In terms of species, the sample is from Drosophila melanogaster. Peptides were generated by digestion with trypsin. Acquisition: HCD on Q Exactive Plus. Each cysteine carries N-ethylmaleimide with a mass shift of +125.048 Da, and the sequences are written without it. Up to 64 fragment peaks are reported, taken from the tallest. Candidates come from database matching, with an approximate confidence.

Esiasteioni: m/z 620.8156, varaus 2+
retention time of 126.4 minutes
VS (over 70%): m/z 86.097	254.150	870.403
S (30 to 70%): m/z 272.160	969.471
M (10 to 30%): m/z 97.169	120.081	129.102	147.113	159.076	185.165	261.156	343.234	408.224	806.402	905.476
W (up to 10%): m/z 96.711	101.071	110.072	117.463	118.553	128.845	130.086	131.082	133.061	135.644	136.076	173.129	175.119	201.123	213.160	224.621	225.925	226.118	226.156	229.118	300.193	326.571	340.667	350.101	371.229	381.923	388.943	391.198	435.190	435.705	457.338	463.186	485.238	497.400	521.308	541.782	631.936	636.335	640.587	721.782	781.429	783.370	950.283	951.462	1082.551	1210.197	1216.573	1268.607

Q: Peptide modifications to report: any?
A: Yes. On the peptide: oxidation on M6.

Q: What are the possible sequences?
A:
1) ASLVSM(+15.99)DIFNK [near certain]

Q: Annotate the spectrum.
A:
immonium L/I	86.097
immonium F	120.081
y1-18	129.102
y1-17	130.086
a2	131.082
y1	147.113
b2	159.076
internal SL-28	173.129
internal LV-28	185.165
internal SL	201.123
internal LV	213.160
internal DI	229.118
b3-18	254.150
y2	261.156
b3	272.160
internal SLV	300.193
a4	343.234
internal SM(+15.99)D	350.101
b4	371.229
y3-17	391.198
y3	408.224
y7^2	435.705
internal SM(+15.99)DI	463.186
y8^2	485.238
y4	521.308
y9^2	541.782
y5	636.335
y6	783.370
y7-64	806.402
y7	870.403
y8-64	905.476
y8-18	951.462
y8	969.471
y9	1082.551

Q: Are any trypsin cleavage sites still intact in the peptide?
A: Zero missed sites.

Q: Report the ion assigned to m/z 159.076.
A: m/z 159.076: b2, the first 2 residues (AS), charge 1+.